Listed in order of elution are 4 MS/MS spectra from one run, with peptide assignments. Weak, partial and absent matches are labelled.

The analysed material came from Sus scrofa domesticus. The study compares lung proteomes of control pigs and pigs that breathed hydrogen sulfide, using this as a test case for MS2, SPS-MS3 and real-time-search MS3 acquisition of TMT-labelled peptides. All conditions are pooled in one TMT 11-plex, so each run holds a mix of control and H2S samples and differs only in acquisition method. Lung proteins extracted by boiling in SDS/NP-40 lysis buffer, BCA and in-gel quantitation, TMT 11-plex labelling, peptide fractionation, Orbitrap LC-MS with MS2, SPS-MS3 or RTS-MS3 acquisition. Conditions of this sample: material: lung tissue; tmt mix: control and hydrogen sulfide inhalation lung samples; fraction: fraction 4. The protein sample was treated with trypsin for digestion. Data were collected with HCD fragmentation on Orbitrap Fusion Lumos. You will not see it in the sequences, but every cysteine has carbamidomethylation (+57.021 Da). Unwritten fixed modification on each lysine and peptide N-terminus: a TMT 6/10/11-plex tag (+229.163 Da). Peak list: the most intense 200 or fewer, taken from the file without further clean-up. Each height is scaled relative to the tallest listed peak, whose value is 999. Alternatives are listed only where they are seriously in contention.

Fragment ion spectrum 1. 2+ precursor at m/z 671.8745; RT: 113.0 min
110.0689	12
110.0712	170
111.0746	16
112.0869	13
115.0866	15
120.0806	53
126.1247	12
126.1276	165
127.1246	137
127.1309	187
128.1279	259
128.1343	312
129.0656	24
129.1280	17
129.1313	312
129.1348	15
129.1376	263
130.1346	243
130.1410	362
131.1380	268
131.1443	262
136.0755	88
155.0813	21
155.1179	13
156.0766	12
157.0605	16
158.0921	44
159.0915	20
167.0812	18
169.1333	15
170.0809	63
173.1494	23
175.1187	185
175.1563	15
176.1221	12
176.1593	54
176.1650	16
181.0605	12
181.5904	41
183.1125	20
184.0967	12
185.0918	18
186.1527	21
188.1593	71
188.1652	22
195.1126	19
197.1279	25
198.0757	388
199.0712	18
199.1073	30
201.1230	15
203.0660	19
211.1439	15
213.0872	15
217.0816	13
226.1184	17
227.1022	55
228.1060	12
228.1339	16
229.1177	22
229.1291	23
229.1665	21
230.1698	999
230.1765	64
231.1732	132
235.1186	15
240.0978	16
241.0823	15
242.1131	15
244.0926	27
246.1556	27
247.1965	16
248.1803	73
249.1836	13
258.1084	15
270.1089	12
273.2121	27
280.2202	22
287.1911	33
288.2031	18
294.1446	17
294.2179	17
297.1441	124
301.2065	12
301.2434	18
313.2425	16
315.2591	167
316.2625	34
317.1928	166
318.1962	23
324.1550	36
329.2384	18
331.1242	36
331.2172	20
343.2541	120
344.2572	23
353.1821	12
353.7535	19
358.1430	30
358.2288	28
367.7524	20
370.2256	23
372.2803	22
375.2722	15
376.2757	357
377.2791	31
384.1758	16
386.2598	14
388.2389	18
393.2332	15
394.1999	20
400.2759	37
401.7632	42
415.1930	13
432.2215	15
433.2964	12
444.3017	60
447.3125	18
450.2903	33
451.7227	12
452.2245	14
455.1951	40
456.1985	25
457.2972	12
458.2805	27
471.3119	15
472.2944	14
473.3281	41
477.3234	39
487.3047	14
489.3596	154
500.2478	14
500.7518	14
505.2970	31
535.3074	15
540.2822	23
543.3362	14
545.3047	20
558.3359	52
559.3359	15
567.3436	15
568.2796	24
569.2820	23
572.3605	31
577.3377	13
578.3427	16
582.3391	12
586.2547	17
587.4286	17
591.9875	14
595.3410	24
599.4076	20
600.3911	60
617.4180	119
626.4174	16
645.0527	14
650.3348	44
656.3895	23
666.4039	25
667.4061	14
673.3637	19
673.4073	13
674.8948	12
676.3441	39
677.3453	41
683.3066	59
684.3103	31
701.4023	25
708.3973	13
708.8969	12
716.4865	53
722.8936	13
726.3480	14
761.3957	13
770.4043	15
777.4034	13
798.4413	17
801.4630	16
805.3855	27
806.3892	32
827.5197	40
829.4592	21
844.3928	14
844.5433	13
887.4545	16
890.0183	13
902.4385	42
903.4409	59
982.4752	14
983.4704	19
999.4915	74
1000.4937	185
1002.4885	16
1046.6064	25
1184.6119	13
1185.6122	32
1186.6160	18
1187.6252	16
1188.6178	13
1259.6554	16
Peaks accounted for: 175.1187: y1, 246.1556: y2, 317.1928: y3, 432.2215: y4, 545.3047: y5, 676.3441: y6, 805.3855: y7, 902.4385: y8, 451.7227: y8²⁺, 999.4915: y9, 500.2478: y9²⁺, 343.2541: b1, 666.4039: b4, 158.0921: y1-NH3, 229.1291: y2-NH3, 415.1930: y4-NH3, 315.2591: a1, 112.0869: R-NH3 immonium, 230.1698: tag ion, 126.1247: reporter ion, 126.1276: reporter ion, 127.1246: reporter ion, 127.1309: reporter ion, 128.1279: reporter ion, 128.1343: reporter ion, 129.1280: reporter ion, 129.1313: reporter ion, 129.1348: reporter ion, 129.1376: reporter ion, 130.1346: reporter ion, 130.1410: reporter ion, 131.1380: reporter ion, 131.1443: reporter ion, 176.1221: y1 13C, 231.1732: tag ion 13C, 316.2625: a1 13C, 318.1962: y3 13C, 344.2572: b1 13C, 452.2245: y8²⁺ 13C, 500.7518: y9²⁺ 13C, 667.4061: b4 13C, 677.3453: y6 13C, 806.3892: y7 13C, 903.4409: y8 13C, 1000.4937: y9 13C
Match: IPPEMIDAAR with an M+1 precursor
Assignment confidence: secure, 99%
Monoisotopic mass: 1340.7325 Da
Precursor neutral mass: 1341.734 Da (M+1 peak)

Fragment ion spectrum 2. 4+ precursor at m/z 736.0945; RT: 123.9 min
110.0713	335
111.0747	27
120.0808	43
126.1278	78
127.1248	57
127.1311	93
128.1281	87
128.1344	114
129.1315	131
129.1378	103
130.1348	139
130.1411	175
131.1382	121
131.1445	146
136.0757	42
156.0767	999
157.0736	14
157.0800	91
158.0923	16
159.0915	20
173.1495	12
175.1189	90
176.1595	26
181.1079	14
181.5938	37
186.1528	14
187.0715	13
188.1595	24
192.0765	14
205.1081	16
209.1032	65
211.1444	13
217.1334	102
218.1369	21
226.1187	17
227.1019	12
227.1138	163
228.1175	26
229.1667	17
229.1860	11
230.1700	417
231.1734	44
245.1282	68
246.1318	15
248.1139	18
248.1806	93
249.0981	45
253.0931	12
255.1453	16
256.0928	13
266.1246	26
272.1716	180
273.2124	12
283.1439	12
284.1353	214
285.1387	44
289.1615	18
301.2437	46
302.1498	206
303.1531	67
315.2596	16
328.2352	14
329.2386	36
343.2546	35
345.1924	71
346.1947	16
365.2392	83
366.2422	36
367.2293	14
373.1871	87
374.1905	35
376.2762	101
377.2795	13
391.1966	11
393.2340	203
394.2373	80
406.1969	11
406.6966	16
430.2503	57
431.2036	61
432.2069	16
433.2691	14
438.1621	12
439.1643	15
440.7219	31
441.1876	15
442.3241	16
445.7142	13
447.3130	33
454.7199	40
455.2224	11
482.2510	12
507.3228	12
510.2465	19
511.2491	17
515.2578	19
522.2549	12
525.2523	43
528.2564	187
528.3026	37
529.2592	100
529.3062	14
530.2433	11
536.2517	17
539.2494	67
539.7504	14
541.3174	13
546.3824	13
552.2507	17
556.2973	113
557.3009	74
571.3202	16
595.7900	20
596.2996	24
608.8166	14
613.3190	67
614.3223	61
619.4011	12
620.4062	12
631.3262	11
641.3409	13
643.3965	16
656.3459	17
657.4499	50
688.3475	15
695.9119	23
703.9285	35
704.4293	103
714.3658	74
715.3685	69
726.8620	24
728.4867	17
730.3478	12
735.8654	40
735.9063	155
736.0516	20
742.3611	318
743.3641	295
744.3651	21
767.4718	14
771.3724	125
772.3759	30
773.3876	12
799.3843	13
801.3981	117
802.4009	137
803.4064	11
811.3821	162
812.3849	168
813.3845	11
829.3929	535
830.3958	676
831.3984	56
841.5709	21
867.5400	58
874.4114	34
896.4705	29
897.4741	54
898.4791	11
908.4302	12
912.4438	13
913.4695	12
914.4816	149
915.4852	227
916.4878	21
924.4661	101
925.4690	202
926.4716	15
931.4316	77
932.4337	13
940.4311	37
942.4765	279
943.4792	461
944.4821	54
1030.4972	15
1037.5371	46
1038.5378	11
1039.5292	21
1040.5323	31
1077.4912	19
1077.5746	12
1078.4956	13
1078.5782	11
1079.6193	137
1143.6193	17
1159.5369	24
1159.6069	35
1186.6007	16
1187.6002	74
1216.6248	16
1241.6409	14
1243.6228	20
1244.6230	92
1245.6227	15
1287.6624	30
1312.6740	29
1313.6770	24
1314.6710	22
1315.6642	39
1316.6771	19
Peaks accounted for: 175.1189: y1, 272.1716: y2, 571.3202: y5, 367.2293: b1, 482.2510: b2, 596.2996: b3, 940.4311: b6, 1077.4912: b7, 539.2494: b7²⁺, 595.7900: b8²⁺, 158.0923: y1-NH3, 255.1453: y2-NH3, 530.2433: b7-H2O²⁺, 912.4438: a6, 110.0713: H immonium, 120.0808: F immonium, 159.0915: W immonium, 230.1700: tag ion, 126.1278: reporter ion, 127.1248: reporter ion, 127.1311: reporter ion, 128.1281: reporter ion, 128.1344: reporter ion, 129.1315: reporter ion, 129.1378: reporter ion, 130.1348: reporter ion, 130.1411: reporter ion, 131.1382: reporter ion, 131.1445: reporter ion, 111.0747: H immonium 13C, 231.1734: tag ion 13C, 539.7504: b7²⁺ 13C, 1078.4956: b7 13C
Match: HN(+0.98)NDTQHIWESDSNEFSVIADPR
Assignment confidence: outside chance, 30%
Next best: HNN(+0.98)DTQHIWESDSNEFSVIADPR, outside chance, 30%; another sequence or form, uncertain, 40%
Precursor neutral mass: 2940.349 Da

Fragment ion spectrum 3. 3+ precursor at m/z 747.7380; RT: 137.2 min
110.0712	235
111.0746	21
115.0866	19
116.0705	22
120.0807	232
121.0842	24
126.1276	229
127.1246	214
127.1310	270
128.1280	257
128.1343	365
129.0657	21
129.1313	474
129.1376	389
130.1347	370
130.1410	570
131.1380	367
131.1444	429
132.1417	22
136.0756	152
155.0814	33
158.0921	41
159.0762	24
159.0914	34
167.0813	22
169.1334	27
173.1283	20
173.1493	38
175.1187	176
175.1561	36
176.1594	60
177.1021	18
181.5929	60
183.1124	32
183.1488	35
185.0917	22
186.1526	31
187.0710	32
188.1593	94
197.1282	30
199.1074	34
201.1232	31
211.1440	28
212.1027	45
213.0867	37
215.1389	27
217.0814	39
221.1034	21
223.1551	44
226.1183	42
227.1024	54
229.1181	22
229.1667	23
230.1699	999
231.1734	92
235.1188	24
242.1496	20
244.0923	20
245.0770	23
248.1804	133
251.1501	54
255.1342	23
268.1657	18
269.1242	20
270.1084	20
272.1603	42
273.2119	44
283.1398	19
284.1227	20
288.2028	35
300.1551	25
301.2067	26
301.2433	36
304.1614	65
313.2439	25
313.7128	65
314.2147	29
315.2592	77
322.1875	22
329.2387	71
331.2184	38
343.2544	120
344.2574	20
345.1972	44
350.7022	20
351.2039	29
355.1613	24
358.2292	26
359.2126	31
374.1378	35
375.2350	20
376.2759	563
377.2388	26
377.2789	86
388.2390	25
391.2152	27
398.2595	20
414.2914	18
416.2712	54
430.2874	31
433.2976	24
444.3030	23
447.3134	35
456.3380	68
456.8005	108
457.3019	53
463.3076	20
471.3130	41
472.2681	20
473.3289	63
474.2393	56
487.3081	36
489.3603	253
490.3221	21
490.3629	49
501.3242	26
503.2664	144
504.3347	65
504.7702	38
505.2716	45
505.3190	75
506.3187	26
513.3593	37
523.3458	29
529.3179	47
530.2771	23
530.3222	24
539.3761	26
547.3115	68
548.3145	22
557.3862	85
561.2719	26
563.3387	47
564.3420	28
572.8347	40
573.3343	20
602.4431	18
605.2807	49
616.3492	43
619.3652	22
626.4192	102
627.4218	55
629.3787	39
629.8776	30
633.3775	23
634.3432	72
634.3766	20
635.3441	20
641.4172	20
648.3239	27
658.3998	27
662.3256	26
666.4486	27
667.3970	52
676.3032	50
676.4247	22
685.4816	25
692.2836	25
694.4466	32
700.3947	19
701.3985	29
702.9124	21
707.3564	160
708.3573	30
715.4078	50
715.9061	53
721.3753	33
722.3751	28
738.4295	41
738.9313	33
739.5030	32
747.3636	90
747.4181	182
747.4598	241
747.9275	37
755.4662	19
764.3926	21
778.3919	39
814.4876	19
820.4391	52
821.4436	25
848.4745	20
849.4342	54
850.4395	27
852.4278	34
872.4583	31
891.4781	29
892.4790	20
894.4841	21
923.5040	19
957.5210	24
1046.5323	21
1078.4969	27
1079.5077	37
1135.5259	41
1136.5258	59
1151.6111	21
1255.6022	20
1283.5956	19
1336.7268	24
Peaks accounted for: 376.2759: y1, 489.3603: y2, 626.4192: y3, 313.7128: y3²⁺, 739.5030: y4, 329.2387: b1, 416.2712: b2, 547.3115: b3, 634.3432: b4, 721.3753: b5, 849.4342: b6, 1078.4969: b8, 1135.5259: b9, 572.8347: y8-NH3²⁺, 398.2595: b2-H2O, 301.2433: a1, 821.4436: a6, 322.1875: int. AIH, 110.0712: H immonium, 120.0807: F immonium, 230.1699: tag ion, 126.1276: reporter ion, 127.1246: reporter ion, 127.1310: reporter ion, 128.1280: reporter ion, 128.1343: reporter ion, 129.1313: reporter ion, 129.1376: reporter ion, 130.1347: reporter ion, 130.1410: reporter ion, 131.1380: reporter ion, 131.1444: reporter ion, 111.0746: H immonium 13C, 121.0842: F immonium 13C, 132.1417: reporter ion 13C, 231.1734: tag ion 13C, 314.2147: y3²⁺ 13C, 377.2789: y1 13C, 490.3629: y2 13C, 548.3145: b3 13C, 573.3343: y8-NH3²⁺ 13C, 627.4218: y3 13C, 635.3441: b4 13C, 722.3751: b5 13C, 850.4395: b6 13C, 1079.5077: b8 13C, 1136.5258: b9 13C
Match: VSMSSQNDGFFAIHLK with an M+2 precursor
Assignment confidence: secure, 99%
Monoisotopic mass: 2238.1873 Da
Precursor neutral mass: 2240.192 Da (M+2 peak)

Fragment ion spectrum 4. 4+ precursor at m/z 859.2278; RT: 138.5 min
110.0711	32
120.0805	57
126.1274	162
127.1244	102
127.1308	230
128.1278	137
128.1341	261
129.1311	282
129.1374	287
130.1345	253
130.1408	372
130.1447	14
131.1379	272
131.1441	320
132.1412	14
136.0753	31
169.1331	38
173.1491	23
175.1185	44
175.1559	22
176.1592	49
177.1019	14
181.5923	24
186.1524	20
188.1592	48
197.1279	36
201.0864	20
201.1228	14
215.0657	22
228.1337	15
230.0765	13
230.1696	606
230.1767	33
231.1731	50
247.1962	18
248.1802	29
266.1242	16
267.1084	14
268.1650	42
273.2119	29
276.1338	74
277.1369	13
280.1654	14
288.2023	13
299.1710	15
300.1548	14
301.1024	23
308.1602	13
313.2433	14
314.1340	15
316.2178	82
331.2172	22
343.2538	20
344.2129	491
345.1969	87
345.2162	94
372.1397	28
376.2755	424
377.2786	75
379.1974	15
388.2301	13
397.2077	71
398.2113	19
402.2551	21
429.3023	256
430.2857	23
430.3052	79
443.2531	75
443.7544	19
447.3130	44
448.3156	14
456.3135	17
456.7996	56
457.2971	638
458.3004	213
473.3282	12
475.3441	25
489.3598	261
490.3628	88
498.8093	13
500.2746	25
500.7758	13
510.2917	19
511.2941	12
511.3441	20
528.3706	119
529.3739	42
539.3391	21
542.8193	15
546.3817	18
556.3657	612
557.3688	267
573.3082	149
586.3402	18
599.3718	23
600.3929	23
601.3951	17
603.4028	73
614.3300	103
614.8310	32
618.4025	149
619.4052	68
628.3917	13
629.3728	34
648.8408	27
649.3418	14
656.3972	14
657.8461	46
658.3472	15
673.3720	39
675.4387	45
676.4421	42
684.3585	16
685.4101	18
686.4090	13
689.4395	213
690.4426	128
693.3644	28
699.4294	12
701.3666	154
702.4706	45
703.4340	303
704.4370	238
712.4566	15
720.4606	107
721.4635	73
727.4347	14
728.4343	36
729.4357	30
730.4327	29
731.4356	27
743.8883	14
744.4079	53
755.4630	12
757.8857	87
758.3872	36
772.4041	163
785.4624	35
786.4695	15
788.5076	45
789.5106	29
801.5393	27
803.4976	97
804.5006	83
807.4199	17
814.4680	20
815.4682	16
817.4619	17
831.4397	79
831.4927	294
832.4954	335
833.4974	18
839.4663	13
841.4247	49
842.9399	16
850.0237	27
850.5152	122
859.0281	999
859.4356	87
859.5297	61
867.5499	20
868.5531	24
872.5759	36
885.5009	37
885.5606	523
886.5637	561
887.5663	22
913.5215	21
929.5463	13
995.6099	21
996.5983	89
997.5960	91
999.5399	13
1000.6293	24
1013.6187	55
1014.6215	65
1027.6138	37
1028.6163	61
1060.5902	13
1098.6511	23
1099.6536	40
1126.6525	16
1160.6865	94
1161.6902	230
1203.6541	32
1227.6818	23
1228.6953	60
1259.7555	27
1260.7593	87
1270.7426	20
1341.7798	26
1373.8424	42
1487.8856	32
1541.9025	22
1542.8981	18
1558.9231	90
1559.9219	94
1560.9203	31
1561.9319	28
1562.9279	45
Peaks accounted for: 376.2755: y1, 475.3441: y2, 546.3817: y3, 603.4028: y4, 702.4706: y5, 801.5393: y6, 872.5759: y7, 1000.6293: y8, 628.3917: b3, 699.4294: b4, 885.5009: b6, 443.2531: b6²⁺, 999.5399: b8, 500.2746: b8²⁺, 614.3300: b10²⁺, 657.8461: b11²⁺, 693.3644: b12²⁺, 757.8857: b13²⁺, 807.4199: b14²⁺, 842.9399: b15²⁺, 528.3706: y3-H2O, 648.8408: b11-H2O²⁺, 684.3585: b12-H2O²⁺, 110.0711: H immonium, 230.1696: tag ion, 126.1274: reporter ion, 127.1244: reporter ion, 127.1308: reporter ion, 128.1278: reporter ion, 128.1341: reporter ion, 129.1311: reporter ion, 129.1374: reporter ion, 130.1345: reporter ion, 130.1408: reporter ion, 130.1447: reporter ion, 131.1379: reporter ion, 131.1441: reporter ion, 132.1412: reporter ion 13C, 231.1731: tag ion 13C, 377.2786: y1 13C, 443.7544: b6²⁺ 13C, 500.7758: b8²⁺ 13C, 529.3739: y3-H2O 13C, 614.8310: b10²⁺ 13C, 649.3418: b11-H2O²⁺ 13C, 658.3472: b11²⁺ 13C, 758.3872: b13²⁺ 13C
Match: RLEAADGGLDSAEVAAQLGLEHQAVVGAVK with an M+1 precursor
Assignment confidence: probable, 90%
Monoisotopic mass: 3431.8778 Da
Precursor neutral mass: 3432.882 Da (M+1 peak)